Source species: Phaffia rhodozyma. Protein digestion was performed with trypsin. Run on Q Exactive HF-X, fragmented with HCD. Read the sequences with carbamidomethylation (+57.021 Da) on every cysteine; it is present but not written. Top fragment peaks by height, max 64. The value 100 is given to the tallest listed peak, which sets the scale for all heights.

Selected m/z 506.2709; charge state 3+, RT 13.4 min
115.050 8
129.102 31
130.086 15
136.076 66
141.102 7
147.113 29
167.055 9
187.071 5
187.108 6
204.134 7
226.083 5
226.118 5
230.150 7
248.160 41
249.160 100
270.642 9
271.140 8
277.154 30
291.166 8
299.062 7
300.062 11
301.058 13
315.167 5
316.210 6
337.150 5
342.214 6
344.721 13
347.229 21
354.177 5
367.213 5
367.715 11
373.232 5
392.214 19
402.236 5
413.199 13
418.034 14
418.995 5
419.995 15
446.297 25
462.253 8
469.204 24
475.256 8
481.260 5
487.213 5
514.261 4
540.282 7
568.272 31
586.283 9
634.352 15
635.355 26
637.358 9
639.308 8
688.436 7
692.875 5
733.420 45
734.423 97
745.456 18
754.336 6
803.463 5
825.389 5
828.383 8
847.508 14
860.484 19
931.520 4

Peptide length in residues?
A total of 13 residues.

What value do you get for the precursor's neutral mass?
First m/z − 1.00728, then × 3: 1515.791 Da.

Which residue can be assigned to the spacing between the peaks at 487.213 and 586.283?
Spacing 99.070 -> valine (V), residue mass 99.068.

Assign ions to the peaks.
y1 +K at 147.11; y2 +T at 248.16; y3 +V at 347.23; y4 +V at 446.30; y5 +K(gg) at 688.44; y5 2+ at 344.72; y6 +G at 745.46; y6 2+ at 373.23; y7 +D at 860.48; y8 +A at 931.52; y11 2+ +KDV at 637.36; b4 at 487.21; b5 +V at 586.28; y1-H2O at 129.10; y1-NH3 at 130.09; y2-H2O at 230.15; b2-H2O at 226.08; b3-H2O at 354.18; b4-H2O at 469.20; b5-H2O at 568.27; b6-H2O at 639.31; b7-H2O at 754.34; internal-DGK(gg)V at 514.26

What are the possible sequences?
* ENKDVADGK(gg)VVTK	0.99

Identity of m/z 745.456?
Ion: y6. m/z: 745.456. Corresponds to the last 6 residues (GKVVTK), charge 1+.

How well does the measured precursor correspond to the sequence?
Calculated m/z: 506.2704; error: +1.0 ppm.